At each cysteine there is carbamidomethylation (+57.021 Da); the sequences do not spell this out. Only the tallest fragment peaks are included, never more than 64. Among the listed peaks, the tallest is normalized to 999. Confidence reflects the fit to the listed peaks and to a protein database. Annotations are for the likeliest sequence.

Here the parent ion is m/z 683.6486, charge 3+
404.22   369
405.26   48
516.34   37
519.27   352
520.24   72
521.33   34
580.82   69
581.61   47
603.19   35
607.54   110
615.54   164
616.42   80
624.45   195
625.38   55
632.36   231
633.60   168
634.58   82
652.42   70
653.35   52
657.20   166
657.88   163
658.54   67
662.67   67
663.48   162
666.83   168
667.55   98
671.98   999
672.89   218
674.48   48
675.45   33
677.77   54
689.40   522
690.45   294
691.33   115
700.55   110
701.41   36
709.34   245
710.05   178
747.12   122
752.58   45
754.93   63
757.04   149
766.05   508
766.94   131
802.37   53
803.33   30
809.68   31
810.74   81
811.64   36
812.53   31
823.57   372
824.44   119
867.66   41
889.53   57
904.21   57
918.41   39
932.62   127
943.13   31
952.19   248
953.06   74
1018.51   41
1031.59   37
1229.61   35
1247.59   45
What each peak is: {"y3": 404.22, "y4": 519.27, "y5": 632.36, "y6": 689.40, "y7": 802.37, "y8": 889.53, "y9": 1018.51, "y14^2": 810.74, "b7": 918.41, "b8": 1031.59, "b8^2": 516.34, "b9^2": 580.82, "b10": 1247.59, "b10^2": 624.45, "b12^2": 709.34, "b13^2": 766.05, "b14^2": 823.57, "b16^2": 952.19, "b10-18^2": 615.54, "b11-18^2": 671.98, "b12-18^2": 700.55, "b13-18^2": 757.04, "y3+i": 405.26, "y4+i": 520.24, "y6+i": 690.45, "y7+i": 803.33}
Sequences that fit:
1. YHELEDMIESIGIDPCK (prob. 99%)
Theoretical neutral mass: 2047.9231 Da
Error: +0.4 ppm
Share of listed intensity explained: 62%
Bonds covered: 10 of 16
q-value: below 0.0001
Residues whose order the peaks leave open: Y1-E3, L4-M7, P15-C16

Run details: Sample species: Eubacterium limosum. The study asks which enzymes let the human gut acetogen Eubacterium limosum demethylate proline betaine to N-methyl proline. Cells grown on defined medium with proline betaine were profiled by proteomics, and the proteomes were compared with lactate-grown cells to find the proline betaine:tetrahydrofolate methyltransferase system. For digestion, trypsin was used. Spectrometer: Orbitrap Fusion. Fragment tolerance: 0.5 m/z.